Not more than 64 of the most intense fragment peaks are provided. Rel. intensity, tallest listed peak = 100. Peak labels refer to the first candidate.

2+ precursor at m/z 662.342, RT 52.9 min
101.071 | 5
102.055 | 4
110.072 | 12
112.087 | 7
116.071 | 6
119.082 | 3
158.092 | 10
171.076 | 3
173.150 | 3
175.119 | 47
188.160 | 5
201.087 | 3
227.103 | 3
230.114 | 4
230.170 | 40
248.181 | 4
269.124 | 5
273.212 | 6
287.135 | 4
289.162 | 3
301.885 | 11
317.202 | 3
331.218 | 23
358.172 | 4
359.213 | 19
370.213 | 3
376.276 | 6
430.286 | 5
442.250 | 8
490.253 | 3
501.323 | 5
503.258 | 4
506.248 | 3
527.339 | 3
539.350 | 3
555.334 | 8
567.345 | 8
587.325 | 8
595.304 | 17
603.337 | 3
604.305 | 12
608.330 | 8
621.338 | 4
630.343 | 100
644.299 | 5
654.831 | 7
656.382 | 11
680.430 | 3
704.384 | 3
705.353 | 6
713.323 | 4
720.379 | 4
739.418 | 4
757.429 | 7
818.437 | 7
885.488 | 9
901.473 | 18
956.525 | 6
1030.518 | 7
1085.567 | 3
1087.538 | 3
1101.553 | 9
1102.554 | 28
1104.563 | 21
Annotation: y1 +R (175.12), y4 +QAE (503.26), y5 +T (604.31), y6 +T (705.35), y7 +L (818.44), b1 +[TMT6plex]-E (359.21), b2 +M[Oxidation] (506.25), b4 +LT (720.38), y1-NH3 (158.09), y2-NH3 (287.14), y3-NH3 (358.17), y8-CH4SO (901.47), b2-CH4SO (442.25), b3-CH4SO (555.33), b4-CH4SO (656.38), b5-CH4SO (757.43), b6-CH4SO (885.49), b7-CH4SO (956.53), b8-CH4SO (1085.57), a1 (331.22), prec-CH4SO 2+ (630.34), immonium Q (101.07), immonium E (102.06), immonium R-NH3 (112.09), intact tag (230.17)
Candidate sequences: {"[TMT6plex]-EM[Oxidation]LTTQAER": 0.99}
Calculated monoisotopic mass: 1322.6703 Da
Organism: Mus musculus
Precursor neutral mass: 1322.669 Da

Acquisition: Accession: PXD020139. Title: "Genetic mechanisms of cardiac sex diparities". The sample material stems from Mus musculus. Sample details: material: heart; mixed conditions: sexes and strains or genotypes in one TMT set; fraction: 3. The proteins had been digested by trypsin. The instrument was Q Exactive HF, and the fragmentation method was HCD.